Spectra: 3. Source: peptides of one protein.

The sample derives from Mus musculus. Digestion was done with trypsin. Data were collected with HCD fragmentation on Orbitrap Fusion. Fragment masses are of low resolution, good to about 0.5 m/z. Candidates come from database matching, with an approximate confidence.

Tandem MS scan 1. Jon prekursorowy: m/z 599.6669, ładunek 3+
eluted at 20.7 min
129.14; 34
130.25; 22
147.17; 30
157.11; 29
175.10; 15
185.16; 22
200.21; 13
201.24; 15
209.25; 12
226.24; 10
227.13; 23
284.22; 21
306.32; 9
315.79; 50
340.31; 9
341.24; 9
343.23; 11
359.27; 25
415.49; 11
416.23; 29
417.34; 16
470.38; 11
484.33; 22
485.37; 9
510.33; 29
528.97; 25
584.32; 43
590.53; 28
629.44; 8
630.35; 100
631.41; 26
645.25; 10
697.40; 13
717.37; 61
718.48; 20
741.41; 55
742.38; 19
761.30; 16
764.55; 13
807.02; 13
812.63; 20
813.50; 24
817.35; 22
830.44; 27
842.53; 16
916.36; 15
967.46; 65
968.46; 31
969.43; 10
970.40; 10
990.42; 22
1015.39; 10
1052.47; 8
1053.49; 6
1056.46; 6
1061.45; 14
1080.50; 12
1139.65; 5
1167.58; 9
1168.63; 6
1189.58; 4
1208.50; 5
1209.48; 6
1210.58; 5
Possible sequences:
* LAERLGTPELSPTERK	99%
Annotation: [(129.14, "y1-18"), (147.17, "y1"), (157.11, "a2"), (185.16, "b2"), (315.79, "y5^2"), (359.27, "y6^2"), (470.38, "b4"), (484.33, "b9^2"), (528.97, "y9^2"), (584.32, "b11^2"), (630.35, "y5"), (631.41, "y5 M+1"), (717.37, "y6"), (718.48, "y6 M+1"), (741.41, "b7"), (807.02, "y14^2"), (830.44, "y7"), (842.53, "y15^2"), (967.46, "b9"), (968.46, "b9 M+1"), (1056.46, "y9"), (1080.50, "b10"), (1167.58, "b11"), (1168.63, "b11 M+1")]

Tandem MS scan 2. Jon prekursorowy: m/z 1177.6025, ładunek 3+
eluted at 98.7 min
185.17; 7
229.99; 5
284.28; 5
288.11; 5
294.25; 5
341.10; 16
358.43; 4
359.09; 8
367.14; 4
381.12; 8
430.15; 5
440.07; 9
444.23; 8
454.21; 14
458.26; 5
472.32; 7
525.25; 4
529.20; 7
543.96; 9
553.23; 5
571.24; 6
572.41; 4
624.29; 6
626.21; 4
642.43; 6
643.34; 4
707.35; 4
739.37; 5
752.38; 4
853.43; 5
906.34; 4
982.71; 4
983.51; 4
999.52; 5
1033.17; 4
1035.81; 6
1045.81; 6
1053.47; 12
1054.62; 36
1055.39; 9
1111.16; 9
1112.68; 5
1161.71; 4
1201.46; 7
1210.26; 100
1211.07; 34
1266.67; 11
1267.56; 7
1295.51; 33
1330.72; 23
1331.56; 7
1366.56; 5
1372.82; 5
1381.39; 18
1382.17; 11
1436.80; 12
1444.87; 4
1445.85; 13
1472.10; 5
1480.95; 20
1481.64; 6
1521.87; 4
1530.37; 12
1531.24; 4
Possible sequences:
* IASSIVAQTAGIPTLPWSGSGLRVDWQENDFSK	99%
Annotation: [(185.17, "b2"), (341.10, "b4-18"), (359.09, "b4"), (381.12, "y3"), (444.23, "a5"), (454.21, "b5-18"), (472.32, "b5"), (553.23, "b6-18"), (571.24, "b6"), (624.29, "b7-18"), (642.43, "b7"), (739.37, "y6"), (853.43, "b9-18"), (999.52, "b11"), (1053.47, "y8"), (1054.62, "y18^2 or b22^2"), (1111.16, "y19^2"), (1112.68, "b12"), (1161.71, "y20^2"), (1210.26, "y21^2"), (1266.67, "y22^2"), (1295.51, "y23^2"), (1330.72, "y24^2"), (1381.39, "y25^2"), (1480.95, "y27^2"), (1530.37, "y28^2")]

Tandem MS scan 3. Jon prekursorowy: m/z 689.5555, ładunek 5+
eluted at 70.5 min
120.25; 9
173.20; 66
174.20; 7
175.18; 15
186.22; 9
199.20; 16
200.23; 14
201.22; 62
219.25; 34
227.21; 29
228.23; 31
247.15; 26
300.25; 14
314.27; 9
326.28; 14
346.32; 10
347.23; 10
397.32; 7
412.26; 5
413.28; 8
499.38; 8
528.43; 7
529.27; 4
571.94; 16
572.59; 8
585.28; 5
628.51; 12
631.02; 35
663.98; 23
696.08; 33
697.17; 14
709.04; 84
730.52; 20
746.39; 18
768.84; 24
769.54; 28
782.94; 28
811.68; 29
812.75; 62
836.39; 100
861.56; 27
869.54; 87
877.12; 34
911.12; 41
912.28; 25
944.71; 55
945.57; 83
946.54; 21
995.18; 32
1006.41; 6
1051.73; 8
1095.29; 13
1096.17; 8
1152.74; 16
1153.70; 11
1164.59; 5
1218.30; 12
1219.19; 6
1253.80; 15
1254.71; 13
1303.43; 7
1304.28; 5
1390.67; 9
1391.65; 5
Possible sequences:
* SLVQANPEVAMDSIVHMTQHISPTQRAEVVR	99%
Annotation: [(173.20, "a2"), (175.18, "y1"), (201.22, "b2"), (300.25, "b3"), (499.38, "b5"), (528.43, "y9^2"), (571.94, "y10^2"), (628.51, "y11^2 or b12^2"), (631.02, "y16^3"), (663.98, "y17^3"), (730.52, "b20^3 or y19^3"), (768.84, "y20^3 or b15-18^2"), (811.68, "y14^2"), (812.75, "y21^3"), (836.39, "y22^3"), (869.54, "y23^3"), (877.12, "y15^2"), (944.71, "y25^3"), (945.57, "y16^2"), (995.18, "y17^2"), (1006.41, "y27^3"), (1051.73, "y18^2"), (1095.29, "y19^2 or b20^2"), (1152.74, "y20^2"), (1218.30, "y21^2"), (1253.80, "y22^2"), (1303.43, "y23^2")]

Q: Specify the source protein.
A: Acetyl-CoA carboxylase 1 (Acaca, Q5SWU9).